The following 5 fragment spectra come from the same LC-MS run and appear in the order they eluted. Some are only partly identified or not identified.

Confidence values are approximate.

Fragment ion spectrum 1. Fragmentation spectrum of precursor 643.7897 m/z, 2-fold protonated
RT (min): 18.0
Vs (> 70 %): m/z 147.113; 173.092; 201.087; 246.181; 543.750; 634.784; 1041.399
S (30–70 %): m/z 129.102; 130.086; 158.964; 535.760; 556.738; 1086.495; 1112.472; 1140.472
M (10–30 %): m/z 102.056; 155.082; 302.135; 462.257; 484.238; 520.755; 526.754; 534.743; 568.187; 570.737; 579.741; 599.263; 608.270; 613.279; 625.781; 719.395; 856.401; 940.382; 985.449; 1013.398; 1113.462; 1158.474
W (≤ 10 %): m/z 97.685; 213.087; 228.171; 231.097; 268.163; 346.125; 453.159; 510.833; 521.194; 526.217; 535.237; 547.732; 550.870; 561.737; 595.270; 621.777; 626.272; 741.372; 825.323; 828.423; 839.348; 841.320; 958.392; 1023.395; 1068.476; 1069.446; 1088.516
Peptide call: AETEDKESEVK with a sodium ion in place of a proton (+21.982 Da); the site is not settled [fairly high]
Measured neutral mass: 1285.565 Da
Fragment matches:
| m/z | ion |
|---|---|
| 102.06 | imm. E |
| 129.10 | y1-H2O |
| 130.09 | y1-NH3 |
| 147.11 | y1 |
| 173.09 | a2 |
| 201.09 | b2 |
| 213.09 | internal-ET-H2O |
| 228.17 | y2-H2O |
| 231.10 | internal-ET |
| 246.18 | y2 |
| 302.14 | b3 |
| 346.13 | internal-TED |
| 462.26 | y4 |
| 534.74 | y9-H2O++ |
| 535.24 | y9-NH3++ |
| 543.75 | y9++ |
| 561.74 | b10-H2O++ |
| 570.74 | b10++ |
| 595.27 | y5-H2O |
| 599.26 | y10-H2O++ |
| 608.27 | y10++ |
| 613.28 | y5 |
| 634.78 | precursor-H2O++ |
| 741.37 | y6 |
| 825.32 | b7 |
| 856.40 | y7 |
| 985.45 | y8 |
| 1013.40 | a9 |
| 1023.40 | b9-H2O |
| 1041.40 | b9 |
| 1068.48 | y9-H2O |
| 1086.50 | y9 |
| 1112.47 | a10 |
| 1140.47 | b10 |

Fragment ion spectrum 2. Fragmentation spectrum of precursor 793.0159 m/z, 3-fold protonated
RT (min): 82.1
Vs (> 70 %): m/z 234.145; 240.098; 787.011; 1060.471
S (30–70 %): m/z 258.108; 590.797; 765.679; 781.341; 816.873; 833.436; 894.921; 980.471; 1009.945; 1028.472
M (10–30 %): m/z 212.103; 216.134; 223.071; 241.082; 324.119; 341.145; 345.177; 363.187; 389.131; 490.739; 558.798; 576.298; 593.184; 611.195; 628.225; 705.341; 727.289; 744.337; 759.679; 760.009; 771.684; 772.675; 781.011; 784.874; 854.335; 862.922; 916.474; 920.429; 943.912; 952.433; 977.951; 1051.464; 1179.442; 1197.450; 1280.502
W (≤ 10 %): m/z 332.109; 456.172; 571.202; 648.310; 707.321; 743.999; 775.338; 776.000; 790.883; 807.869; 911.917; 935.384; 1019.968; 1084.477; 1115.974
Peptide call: EQTDDGVSVEDTVM(+15.99)KENVESK, carrying a sodium ion in place of a proton (+21.982 Da) at an undetermined site [fairly high]
Measured neutral mass: 2376.026 Da
Fragment matches:
| m/z | ion |
|---|---|
| 216.13 | y2-H2O |
| 234.15 | y2 |
| 240.10 | b2-H2O |
| 241.08 | b2-NH3 |
| 258.11 | b2 |
| 341.15 | b3-H2O |
| 345.18 | y3-H2O |
| 363.19 | y3 |
| 456.17 | b4-H2O |
| 490.74 | y8++ |
| 558.80 | y10-CH4SO++ |
| 576.30 | y5 |
| 590.80 | y10++ |
| 593.18 | b5-H2O |
| 611.20 | b5 |
| 648.31 | y11++ |
| 705.34 | y6 |
| 771.68 | precursor-CH4SO+++ |
| 787.01 | precursor-H2O+++ |
| 833.44 | y7 |
| 916.47 | y8-CH4SO |
| 920.43 | y17-CH4SO++ |
| 943.91 | y17-NH3++ |
| 952.43 | y17++ |
| 977.95 | y18-CH4SO++ |
| 980.47 | y8 |
| 1009.95 | y18++ |
| 1028.47 | y19-CH4SO++ |
| 1051.46 | y19-H2O++ |
| 1060.47 | y19++ |
| 1115.97 | b20++ |
| 1179.44 | b11-H2O |
| 1197.45 | b11 |

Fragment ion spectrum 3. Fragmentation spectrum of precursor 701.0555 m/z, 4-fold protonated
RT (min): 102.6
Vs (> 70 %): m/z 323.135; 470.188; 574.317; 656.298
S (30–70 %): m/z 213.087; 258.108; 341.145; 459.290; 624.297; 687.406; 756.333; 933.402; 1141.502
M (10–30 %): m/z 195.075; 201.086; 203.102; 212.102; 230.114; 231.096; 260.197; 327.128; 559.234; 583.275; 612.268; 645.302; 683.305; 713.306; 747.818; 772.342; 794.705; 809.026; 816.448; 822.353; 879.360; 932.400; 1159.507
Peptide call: ETQELAKDEDMAEPDNMEIDAQIK, carrying a potassium ion in place of a proton (+37.956 Da) at an undetermined site [low]
Measured neutral mass: 2800.193 Da
Fragment matches:
| m/z | ion |
|---|---|
| 201.09 | internal-AE |
| 203.10 | a2 |
| 212.10 | internal-TQ-H2O |
| 213.09 | b2-H2O |
| 230.11 | internal-TQ |
| 231.10 | b2 |
| 258.11 | internal-QE |
| 260.20 | y2 |
| 341.15 | b3-H2O |
| 459.29 | y4 |
| 470.19 | b4-H2O |
| 574.32 | y5 |
| 583.28 | b5-H2O |
| 656.30 | y11++ |
| 687.41 | y6 |
| 747.82 | y13-NH3++ |
| 756.33 | y13++ |
| 816.45 | y7 |
| 879.36 | y15++ |
| 1141.50 | b10-H2O |
| 1159.51 | b10 |

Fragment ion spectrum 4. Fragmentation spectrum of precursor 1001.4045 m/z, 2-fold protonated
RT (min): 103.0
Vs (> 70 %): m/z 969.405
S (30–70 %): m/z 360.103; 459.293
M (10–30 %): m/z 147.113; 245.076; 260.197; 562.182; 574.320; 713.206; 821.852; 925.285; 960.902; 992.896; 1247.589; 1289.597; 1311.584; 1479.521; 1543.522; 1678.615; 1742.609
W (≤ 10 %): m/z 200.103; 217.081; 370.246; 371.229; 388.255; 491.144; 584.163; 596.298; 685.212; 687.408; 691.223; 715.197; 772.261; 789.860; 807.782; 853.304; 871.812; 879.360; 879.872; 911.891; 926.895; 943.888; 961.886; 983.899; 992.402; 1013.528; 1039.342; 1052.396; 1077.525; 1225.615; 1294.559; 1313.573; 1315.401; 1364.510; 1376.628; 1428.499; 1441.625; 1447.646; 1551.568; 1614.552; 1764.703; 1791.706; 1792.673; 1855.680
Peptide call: DEDMAEPDNM(+15.99)EIDAQIK with a sodium ion in place of a proton (+21.982 Da) (unlocalised) [fairly high]
Measured neutral mass: 2000.794 Da
Fragment matches:
| m/z | ion |
|---|---|
| 147.11 | y1 |
| 200.10 | internal-AQ |
| 217.08 | a2 |
| 245.08 | b2 |
| 260.20 | y2 |
| 360.10 | b3 |
| 370.25 | y3-H2O |
| 371.23 | y3-NH3 |
| 388.26 | y3 |
| 459.29 | y4 |
| 491.14 | b4 |
| 562.18 | b5 |
| 574.32 | y5 |
| 685.21 | a6 |
| 687.41 | y6 |
| 713.21 | b6 |
| 789.86 | y14-CH4SO++ |
| 821.85 | y14++ |
| 879.36 | y15++ |
| 911.89 | y16-CH4SO++ |
| 925.29 | b8 |
| 943.89 | y16++ |
| 969.41 | precursor-CH4SO++ |
| 992.40 | precursor-H2O++ |
| 992.90 | precursor-NH3++ |
| 1013.53 | y9-CH4SO |
| 1077.53 | y9 |
| 1289.60 | y11 |
| 1315.40 | b11 |
| 1376.63 | y12-CH4SO |
| 1428.50 | b12 |
| 1479.52 | b13-CH4SO |
| 1543.52 | b13 |
| 1614.55 | b14 |
| 1678.62 | b15-CH4SO |
| 1742.61 | b15 |
| 1791.71 | b16-CH4SO |
| 1855.68 | b16 |

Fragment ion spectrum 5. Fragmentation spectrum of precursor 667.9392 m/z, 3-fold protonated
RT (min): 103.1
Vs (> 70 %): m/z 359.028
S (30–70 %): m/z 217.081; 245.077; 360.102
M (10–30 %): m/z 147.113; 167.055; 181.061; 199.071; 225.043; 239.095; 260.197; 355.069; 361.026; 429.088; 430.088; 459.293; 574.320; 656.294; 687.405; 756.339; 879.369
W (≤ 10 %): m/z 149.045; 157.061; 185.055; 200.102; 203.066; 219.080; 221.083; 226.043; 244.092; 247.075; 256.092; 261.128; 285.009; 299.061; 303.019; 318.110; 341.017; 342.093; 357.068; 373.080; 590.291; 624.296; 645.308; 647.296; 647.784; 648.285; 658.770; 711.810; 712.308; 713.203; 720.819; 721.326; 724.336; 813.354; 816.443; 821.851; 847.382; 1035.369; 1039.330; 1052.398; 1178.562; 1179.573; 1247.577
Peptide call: DEDMAEPDNM(+15.99)EIDAQIK with a sodium ion in place of a proton (+21.982 Da) (unlocalised) [fairly high]
Measured neutral mass: 2000.796 Da
Fragment matches:
| m/z | ion |
|---|---|
| 147.11 | y1 |
| 200.10 | internal-AQ |
| 217.08 | a2 |
| 219.08 | internal-DM-CO |
| 245.08 | b2 |
| 247.08 | internal-DM |
| 260.20 | y2 |
| 318.11 | internal-DMA |
| 342.09 | b3-H2O |
| 360.10 | b3 |
| 459.29 | y4 |
| 574.32 | y5 |
| 645.31 | y11++ |
| 687.41 | y6 |
| 711.81 | y12-H2O++ |
| 712.31 | y12-NH3++ |
| 713.20 | b6 |
| 720.82 | y12++ |
| 721.33 | y12++ isotope |
| 724.34 | y13-CH4SO++ |
| 756.34 | y13++ |
| 816.44 | y7 |
| 821.85 | y14++ |
| 879.37 | y15++ |
| 1039.33 | b9 |

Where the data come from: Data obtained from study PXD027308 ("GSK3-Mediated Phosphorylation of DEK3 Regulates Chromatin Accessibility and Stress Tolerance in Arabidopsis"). Derived from Arabidopsis thaliana. Conditions of this sample: material: seedling nuclei; time: 10 days old; treatment: GFP immunoprecipitation; extract: anti-GFP pull-down of cross-linked nuclear extract. Enzymatic digestion was performed using trypsin. Tandem mass spectra were obtained on Q Exactive by means of HCD fragmentation.